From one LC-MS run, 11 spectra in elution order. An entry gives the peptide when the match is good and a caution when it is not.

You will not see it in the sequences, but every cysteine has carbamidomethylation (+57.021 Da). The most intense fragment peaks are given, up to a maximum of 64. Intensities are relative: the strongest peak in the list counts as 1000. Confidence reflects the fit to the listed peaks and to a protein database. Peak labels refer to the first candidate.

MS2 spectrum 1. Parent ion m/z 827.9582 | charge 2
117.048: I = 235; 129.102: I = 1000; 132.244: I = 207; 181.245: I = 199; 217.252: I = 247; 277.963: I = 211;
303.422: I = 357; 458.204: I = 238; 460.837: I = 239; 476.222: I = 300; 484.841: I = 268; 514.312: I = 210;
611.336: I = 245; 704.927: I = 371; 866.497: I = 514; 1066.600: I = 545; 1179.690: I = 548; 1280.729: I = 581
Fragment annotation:
m/z 866.497: y7
m/z 1066.600: y9
m/z 1179.690: y10
m/z 1280.729: y11
m/z 704.927: y12^2
m/z 476.222: b4
m/z 129.102: y1-18
m/z 458.204: b4-18
ID: MDKTITVVVETYKK
Est. probability: 0.90

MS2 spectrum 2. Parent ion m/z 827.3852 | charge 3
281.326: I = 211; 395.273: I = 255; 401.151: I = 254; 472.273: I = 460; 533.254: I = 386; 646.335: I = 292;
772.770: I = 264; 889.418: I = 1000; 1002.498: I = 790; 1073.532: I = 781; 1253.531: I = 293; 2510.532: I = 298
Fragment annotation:
m/z 533.254: y5
m/z 646.335: y6
m/z 889.418: y8
m/z 1002.498: y9
m/z 1073.532: y10
ID: SKNTTDTANSDSNAALNELGEEAK
Est. probability: 0.60
Alternative assignments: another sequence or form, probability 0.40

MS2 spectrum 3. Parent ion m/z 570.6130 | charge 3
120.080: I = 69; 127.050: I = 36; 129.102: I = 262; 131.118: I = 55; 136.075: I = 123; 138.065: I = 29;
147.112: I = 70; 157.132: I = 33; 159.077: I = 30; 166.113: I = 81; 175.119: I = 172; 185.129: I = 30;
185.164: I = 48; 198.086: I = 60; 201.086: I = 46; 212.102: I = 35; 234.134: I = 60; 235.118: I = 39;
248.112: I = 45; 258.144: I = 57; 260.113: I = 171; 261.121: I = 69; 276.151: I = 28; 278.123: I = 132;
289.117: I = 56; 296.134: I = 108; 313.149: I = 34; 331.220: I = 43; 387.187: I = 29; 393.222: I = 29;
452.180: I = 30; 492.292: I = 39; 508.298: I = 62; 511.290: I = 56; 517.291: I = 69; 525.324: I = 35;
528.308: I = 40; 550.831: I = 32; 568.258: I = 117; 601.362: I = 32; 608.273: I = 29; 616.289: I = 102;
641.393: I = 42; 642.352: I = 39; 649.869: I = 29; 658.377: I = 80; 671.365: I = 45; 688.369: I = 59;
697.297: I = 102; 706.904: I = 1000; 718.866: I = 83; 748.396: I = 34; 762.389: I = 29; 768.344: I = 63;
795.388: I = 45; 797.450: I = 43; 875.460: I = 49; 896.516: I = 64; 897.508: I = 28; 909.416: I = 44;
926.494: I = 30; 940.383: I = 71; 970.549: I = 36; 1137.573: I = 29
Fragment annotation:
m/z 147.112: y1
m/z 276.151: y2
m/z 568.258: y4
m/z 697.297: y5
m/z 768.344: y6
m/z 940.383: y8
m/z 528.308: b6
m/z 641.393: b7
m/z 129.102: y1-18
m/z 258.144: y2-18
m/z 387.187: y3-18
m/z 127.050: b2-18
m/z 198.086: b3-18
m/z 511.290: b6-17
m/z 136.075: imm Y
ID: GSALKALEGDAEYEEK
Est. probability: 0.99

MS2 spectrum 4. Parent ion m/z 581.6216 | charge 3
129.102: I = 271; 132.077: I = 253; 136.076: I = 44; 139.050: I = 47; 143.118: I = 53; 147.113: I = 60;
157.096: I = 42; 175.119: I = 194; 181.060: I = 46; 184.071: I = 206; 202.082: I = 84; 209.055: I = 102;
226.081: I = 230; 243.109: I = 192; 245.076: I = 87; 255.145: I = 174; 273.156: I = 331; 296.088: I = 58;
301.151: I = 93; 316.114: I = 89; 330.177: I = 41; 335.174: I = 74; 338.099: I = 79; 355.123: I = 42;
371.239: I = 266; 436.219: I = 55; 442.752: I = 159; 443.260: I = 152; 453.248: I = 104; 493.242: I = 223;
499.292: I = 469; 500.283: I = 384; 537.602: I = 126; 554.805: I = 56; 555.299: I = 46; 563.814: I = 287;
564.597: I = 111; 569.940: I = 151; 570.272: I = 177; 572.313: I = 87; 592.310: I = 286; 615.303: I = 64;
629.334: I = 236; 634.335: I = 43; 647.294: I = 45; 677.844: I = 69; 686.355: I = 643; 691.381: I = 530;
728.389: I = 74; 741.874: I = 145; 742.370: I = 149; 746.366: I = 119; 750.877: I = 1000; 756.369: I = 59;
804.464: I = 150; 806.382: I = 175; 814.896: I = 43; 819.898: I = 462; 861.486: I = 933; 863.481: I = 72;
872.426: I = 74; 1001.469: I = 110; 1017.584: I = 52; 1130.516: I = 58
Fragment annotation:
m/z 175.119: y1
m/z 371.239: y3
m/z 500.283: y4
m/z 615.303: y5
m/z 728.389: y6
m/z 442.752: y7^2
m/z 499.292: y8^2
m/z 563.814: y9^2
m/z 629.334: y10^2
m/z 686.355: y11^2
m/z 750.877: y12^2
m/z 243.109: b2
m/z 554.805: y9-18^2
m/z 555.299: y9-17^2
m/z 677.844: y11-17^2
m/z 741.874: y12-18^2
m/z 742.370: y12-17^2
m/z 226.081: b2-17
m/z 355.123: b3-17
m/z 245.076: int. DE
ID: NQENMEIRLDEPVR
Est. probability: 0.99
Apparently also in the isolation window: GSGVGIVVGTGMK [z=2] - y1 147.113, b3 202.082, b4 301.151, y3 335.174, y4 436.219, y5 493.242, y6 592.310, y7 691.381, y8 804.464, y9 861.486

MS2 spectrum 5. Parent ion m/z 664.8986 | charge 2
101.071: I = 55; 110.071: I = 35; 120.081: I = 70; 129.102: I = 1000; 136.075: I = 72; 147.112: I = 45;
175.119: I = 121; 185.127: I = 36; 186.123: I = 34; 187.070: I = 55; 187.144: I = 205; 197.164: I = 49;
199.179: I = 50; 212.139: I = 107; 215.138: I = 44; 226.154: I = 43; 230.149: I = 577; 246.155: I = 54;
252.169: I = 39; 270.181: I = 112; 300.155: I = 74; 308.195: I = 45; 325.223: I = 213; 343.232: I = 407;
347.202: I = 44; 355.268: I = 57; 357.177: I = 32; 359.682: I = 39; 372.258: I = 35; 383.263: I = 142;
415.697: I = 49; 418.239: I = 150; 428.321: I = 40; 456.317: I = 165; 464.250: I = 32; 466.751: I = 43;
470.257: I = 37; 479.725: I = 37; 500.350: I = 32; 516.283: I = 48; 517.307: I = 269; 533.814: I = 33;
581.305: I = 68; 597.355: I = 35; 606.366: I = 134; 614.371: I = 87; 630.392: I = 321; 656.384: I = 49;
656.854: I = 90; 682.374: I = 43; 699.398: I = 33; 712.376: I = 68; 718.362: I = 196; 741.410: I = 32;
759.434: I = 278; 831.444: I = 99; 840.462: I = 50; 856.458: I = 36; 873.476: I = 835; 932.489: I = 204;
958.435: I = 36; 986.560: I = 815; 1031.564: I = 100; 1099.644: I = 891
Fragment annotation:
m/z 175.119: y1
m/z 246.155: y2
m/z 347.202: y3
m/z 418.239: y4
m/z 517.307: y5
m/z 630.392: y6
m/z 759.434: y7
m/z 873.476: y8
m/z 986.560: y9
m/z 1099.644: y10
m/z 614.371: y11^2
m/z 230.149: b2
m/z 343.232: b3
m/z 456.317: b4
m/z 699.398: b6
m/z 856.458: y8-17
m/z 212.139: b2-18
m/z 325.223: b3-18
m/z 682.374: b6-17
m/z 533.814: b10-17^2
m/z 428.321: a4
m/z 656.384: precursor-17^2
m/z 355.268: int. KLL
m/z 357.177: int. LNE
m/z 470.257: int. LLNE
ID: TKLLNEIVATAR
Est. probability: 0.99

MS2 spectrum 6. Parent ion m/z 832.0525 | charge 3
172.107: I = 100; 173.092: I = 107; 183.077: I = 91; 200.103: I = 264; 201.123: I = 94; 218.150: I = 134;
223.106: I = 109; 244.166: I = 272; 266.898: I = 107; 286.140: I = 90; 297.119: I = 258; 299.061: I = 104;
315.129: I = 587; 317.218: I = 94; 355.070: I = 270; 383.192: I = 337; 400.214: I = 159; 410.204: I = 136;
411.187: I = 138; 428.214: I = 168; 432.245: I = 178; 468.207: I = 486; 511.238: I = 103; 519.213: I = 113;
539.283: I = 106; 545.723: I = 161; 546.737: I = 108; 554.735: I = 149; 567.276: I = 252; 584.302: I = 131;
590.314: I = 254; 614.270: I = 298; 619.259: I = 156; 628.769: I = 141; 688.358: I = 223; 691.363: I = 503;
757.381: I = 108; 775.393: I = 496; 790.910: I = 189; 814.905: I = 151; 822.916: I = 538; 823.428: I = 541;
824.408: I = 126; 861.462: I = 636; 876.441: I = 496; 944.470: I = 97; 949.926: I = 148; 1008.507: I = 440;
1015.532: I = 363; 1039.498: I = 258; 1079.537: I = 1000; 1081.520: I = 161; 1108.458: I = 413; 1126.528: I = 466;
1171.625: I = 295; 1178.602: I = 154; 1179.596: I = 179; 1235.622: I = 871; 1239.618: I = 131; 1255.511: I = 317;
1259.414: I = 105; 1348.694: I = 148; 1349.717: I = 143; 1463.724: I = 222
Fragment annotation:
m/z 244.166: y2
m/z 688.358: y7
m/z 775.393: y8
m/z 876.441: y9
m/z 1039.498: y10
m/z 1126.528: y11
m/z 1239.618: y12
m/z 173.092: b2
m/z 519.213: b9^2
m/z 1108.458: b10
m/z 554.735: b10^2
m/z 1255.511: b11
m/z 757.381: y8-18
m/z 545.723: b10-18^2
m/z 619.259: b11-18^2
ID: TADTTREDM(ox)AFLSYTSGTTGQPK
Est. probability: 0.90
Apparently also in the isolation window: QADIGVAM(ox)GITGTDVAK [z=2] - b2 200.103, y2 218.150, b3 315.129, y3 317.218, b4 428.214, y4 432.245, b6 584.302, y6 590.314, y7 691.363, y9 861.462, y10 1008.507, y11 1079.537, y12 1178.602, y13 1235.622

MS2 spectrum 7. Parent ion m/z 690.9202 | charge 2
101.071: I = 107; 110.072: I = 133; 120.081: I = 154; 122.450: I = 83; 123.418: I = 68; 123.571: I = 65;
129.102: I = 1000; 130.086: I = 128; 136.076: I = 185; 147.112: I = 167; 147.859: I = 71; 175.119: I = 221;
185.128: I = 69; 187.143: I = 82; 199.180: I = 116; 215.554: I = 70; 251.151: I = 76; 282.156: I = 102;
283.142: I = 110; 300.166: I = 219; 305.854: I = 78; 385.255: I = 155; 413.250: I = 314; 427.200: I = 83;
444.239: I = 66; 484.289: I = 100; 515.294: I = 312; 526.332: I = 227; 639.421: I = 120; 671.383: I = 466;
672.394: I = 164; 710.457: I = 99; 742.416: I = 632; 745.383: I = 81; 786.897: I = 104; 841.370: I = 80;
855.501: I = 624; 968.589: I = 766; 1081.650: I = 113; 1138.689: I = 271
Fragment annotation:
m/z 175.119: y1
m/z 515.294: y5
m/z 671.383: y7
m/z 742.416: y8
m/z 855.501: y9
m/z 968.589: y10
m/z 1138.689: y12
m/z 300.166: b4
m/z 413.250: b5
m/z 526.332: b6
m/z 639.421: b7
m/z 710.457: b8
m/z 282.156: b4-18
m/z 283.142: b4-17
m/z 385.255: a5
m/z 185.128: int. LA
ID: GGKGILLAGVPGVSR
Est. probability: 0.99

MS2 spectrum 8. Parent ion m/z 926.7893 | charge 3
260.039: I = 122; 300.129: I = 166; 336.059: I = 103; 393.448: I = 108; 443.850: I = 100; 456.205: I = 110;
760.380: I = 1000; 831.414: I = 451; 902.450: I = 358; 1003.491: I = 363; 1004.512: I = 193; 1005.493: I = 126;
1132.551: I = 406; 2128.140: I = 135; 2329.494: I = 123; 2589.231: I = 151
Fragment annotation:
m/z 760.380: y7
m/z 831.414: y8
m/z 902.450: y9
m/z 1003.491: y10
m/z 1132.551: y11
m/z 300.129: int. NGGA
m/z 456.205: int. PQET
ID: VVKEDIDSFVNGGASQETAAPQETASK
Est. probability: 0.60
Alternative assignments: another sequence or form, probability 0.40

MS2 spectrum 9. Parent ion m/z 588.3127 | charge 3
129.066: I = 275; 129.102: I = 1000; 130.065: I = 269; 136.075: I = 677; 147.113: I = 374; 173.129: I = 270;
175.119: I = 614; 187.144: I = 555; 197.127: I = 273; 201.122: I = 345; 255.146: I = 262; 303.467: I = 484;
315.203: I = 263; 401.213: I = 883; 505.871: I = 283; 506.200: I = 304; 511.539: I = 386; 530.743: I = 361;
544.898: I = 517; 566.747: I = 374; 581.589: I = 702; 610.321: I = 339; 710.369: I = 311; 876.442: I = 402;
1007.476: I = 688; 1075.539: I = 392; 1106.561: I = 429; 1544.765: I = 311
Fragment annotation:
m/z 175.119: y1
m/z 401.213: y3
m/z 1007.476: y8
m/z 1106.561: y9
m/z 610.321: y10^2
m/z 710.369: y12^2
m/z 197.127: b2-18
m/z 187.144: a2
ID: ITESLLVSFKEDPER
Est. probability: 0.90

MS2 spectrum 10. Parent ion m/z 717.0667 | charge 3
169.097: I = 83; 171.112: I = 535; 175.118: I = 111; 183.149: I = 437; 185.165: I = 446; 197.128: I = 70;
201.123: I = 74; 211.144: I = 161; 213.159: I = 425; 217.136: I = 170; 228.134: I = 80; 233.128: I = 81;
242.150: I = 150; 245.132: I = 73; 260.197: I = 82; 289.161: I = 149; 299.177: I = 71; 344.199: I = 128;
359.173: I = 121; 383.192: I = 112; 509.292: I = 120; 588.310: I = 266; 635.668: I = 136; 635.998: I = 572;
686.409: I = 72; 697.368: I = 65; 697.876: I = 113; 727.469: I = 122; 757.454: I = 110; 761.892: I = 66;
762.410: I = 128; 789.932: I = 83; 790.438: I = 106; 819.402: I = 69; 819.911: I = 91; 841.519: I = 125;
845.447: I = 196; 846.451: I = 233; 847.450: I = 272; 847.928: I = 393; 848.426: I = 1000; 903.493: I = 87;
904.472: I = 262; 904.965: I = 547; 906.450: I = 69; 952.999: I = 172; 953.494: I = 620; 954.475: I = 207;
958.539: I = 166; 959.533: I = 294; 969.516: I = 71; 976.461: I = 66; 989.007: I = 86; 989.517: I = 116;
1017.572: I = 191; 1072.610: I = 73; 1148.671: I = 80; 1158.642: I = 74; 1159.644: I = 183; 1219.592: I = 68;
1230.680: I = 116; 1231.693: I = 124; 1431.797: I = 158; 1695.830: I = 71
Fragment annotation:
m/z 260.197: y2
m/z 727.469: y7
m/z 841.519: y8
m/z 1148.671: y11
m/z 1431.797: y14
m/z 789.932: y15^2
m/z 903.493: y17^2
m/z 213.159: b2
m/z 344.199: b3
m/z 185.165: a2
m/z 790.438: y15^2 M+1
ID: VLMINFPGEGHINPSLGIIK
Est. probability: 0.90
Apparently also in the isolation window: GLAPLGDEYASILKEGLENR [z=3] - b2 171.112, y1 175.118, b3 242.150, y2 289.161, y5 588.310, y7 845.447, y10 1158.642

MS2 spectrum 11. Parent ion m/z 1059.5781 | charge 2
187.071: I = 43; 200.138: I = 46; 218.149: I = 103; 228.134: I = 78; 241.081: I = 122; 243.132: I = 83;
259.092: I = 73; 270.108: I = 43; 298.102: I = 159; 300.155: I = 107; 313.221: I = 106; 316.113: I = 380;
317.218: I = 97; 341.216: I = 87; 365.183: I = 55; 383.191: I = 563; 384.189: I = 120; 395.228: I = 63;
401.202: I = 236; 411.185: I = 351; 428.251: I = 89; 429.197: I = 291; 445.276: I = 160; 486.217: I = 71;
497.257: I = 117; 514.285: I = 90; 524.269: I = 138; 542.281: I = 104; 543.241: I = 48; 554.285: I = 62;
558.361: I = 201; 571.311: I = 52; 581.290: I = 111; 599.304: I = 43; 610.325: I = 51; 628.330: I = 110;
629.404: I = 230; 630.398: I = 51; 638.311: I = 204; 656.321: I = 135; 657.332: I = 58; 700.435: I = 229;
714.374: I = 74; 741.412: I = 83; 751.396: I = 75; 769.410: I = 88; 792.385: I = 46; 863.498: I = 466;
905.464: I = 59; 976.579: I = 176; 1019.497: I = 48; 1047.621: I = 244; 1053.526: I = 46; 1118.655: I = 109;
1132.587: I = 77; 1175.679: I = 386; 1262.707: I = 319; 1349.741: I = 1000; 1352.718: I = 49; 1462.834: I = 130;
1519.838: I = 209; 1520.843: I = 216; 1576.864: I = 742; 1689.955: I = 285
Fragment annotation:
m/z 218.149: y2
m/z 317.218: y3
m/z 445.276: y4
m/z 558.361: y5
m/z 629.404: y6
m/z 700.435: y7
m/z 863.498: y8
m/z 976.579: y9
m/z 1047.621: y10
m/z 1118.655: y11
m/z 1175.679: y12
m/z 1262.707: y13
m/z 1349.741: y14
m/z 1462.834: y15
m/z 1519.838: y16
m/z 1576.864: y17
m/z 1689.955: y18
m/z 259.092: b2
m/z 316.113: b3
m/z 429.197: b4
m/z 542.281: b5
m/z 599.304: b6
m/z 656.321: b7
m/z 769.410: b8
m/z 200.138: y2-18
m/z 428.251: y4-17
m/z 241.081: b2-18
m/z 298.102: b3-18
m/z 411.185: b4-18
m/z 524.269: b5-18
m/z 581.290: b6-18
m/z 638.311: b7-18
m/z 751.396: b8-18
m/z 1053.526: b12-18
m/z 401.202: a4
m/z 514.285: a5
m/z 571.311: a6
m/z 628.330: a7
m/z 741.412: a8
m/z 187.071: int. EG
m/z 228.134: int. QV
m/z 300.155: int. EGI
m/z 341.216: int. LQV
m/z 1520.843: y16 M+1
ID: EEGILGGISSGAAIYAALQVAK
Est. probability: 0.99

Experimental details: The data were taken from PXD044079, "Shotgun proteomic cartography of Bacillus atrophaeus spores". Organism of origin: Bacillus atrophaeus ATCC 9372. Experimental condition: strain: ATCC 9372; material: spores; extract: SDS-PAGE single band, trypsin digest. The proteins were cleaved with trypsin. Instrument of acquisition: Q Exactive HF.